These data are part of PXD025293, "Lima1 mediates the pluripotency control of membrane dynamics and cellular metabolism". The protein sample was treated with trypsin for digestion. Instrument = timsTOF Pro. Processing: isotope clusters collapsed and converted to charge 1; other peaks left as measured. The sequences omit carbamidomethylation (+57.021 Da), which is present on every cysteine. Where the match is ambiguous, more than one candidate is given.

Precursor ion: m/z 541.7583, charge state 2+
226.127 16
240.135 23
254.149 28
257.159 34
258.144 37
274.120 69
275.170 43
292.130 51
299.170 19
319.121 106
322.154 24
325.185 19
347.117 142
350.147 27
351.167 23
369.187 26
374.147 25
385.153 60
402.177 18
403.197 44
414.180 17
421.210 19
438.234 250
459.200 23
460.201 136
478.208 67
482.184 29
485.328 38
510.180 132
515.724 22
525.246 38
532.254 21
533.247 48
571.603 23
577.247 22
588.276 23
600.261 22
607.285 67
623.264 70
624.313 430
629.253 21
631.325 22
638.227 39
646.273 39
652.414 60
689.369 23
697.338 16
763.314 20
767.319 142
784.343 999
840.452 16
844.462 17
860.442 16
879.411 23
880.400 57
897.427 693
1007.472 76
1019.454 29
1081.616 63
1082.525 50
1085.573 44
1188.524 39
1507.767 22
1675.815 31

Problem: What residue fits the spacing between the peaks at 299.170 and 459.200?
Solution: Gap: 160.030 | Match: cysteine (C) with carbamidomethylation | Residue mass: 160.031

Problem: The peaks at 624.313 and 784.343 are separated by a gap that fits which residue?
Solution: The observed gap, 160.030, agrees with the residue mass of cysteine (C) with carbamidomethylation, 160.031.

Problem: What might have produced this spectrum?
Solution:
1) GQICWYQK (0.99)

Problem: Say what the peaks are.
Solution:
y2 +QK	275.170
y3 +Y	438.234
y4 +W	624.313
y5 +C	784.343
y6 +I	897.427
b3 +GQI	299.170
b4 +C	459.200
y2-H2O	257.159
y2-NH3	258.144
y3-NH3	421.210
y4-NH3	607.285
y5-NH3	767.319
y6-NH3	880.400
precursor-NH3^2+	533.247
int IC	274.120
int YQ	292.130
int CW-CO	319.121
int WY-CO	322.154
int CW	347.117
int WY	350.147
int QIC	402.177
int ICW	460.201
int WYQ	478.208
int CWY	510.180
int ICWY	623.264